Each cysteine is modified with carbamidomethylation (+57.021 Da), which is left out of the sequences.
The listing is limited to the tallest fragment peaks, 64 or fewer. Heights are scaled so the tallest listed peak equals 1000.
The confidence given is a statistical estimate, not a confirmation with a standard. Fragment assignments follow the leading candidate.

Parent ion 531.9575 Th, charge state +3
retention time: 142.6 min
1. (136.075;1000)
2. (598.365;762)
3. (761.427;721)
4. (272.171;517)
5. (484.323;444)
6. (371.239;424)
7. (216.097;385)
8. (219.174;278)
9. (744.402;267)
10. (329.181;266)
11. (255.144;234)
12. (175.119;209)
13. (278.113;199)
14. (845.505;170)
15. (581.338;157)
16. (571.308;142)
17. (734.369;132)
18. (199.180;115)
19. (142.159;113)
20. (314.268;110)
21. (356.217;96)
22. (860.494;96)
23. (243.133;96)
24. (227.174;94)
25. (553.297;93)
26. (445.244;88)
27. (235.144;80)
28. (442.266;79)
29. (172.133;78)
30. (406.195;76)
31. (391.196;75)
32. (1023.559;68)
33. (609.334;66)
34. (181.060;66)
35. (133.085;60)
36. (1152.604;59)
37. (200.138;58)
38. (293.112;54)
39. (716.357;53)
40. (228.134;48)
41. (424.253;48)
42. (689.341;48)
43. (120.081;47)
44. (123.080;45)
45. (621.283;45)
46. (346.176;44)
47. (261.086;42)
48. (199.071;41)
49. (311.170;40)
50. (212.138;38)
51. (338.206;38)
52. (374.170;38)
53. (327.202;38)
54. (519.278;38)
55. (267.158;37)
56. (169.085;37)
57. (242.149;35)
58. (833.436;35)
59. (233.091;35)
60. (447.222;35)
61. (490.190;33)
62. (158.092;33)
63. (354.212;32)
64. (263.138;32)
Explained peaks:
136.075: immonium Y
598.365: y5
761.427: y6
272.171: y2
484.323: y4
371.239: y3
216.097: b2
744.402: y6-NH3
329.181: b3
255.144: y2-NH3
175.119: y1
278.113: YN internal
581.338: y5-NH3
571.308: b5
734.369: b6
199.180: LL-CO internal
356.217: LLQ[Deamidated] internal
860.494: y7
243.133: LQ[Deamidated] internal
227.174: LL internal
553.297: b5-H2O
235.144: YV-CO internal
442.266: b4
406.195: LQ[Deamidated]Y internal
391.196: YNL internal
1023.559: y8
1152.604: y9
200.138: NL-CO internal
293.112: Q[Deamidated]Y internal
716.357: b6-H2O
228.134: NL internal
424.253: b4-H2O
199.071: b2-NH3
311.170: b3-H2O
327.202: NLV internal
519.278: LLQ[Deamidated]Y internal
242.149: QL internal
833.436: b7
158.092: y1-NH3
354.212: y3-NH3
263.138: YV internal
Suggested sequence: SQLLQ[Deamidated]YVYNLVPR (0.99)
Formula: C74H116N18O21 | Monoisotopic mass: 1592.8562 Da | Precursor error: -3.5 ppm | Share of listed intensity explained: 82% | Bonds covered: 11 of 12 | Taxon: Homo sapiens

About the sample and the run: Derived from Homo sapiens. The sample: run type: fraction series; strain: HEK293; material: cells; dose: 1 mg peptide; fraction: 06. The digesting enzyme was trypsin. The spectra were recorded with HCD fragmentation.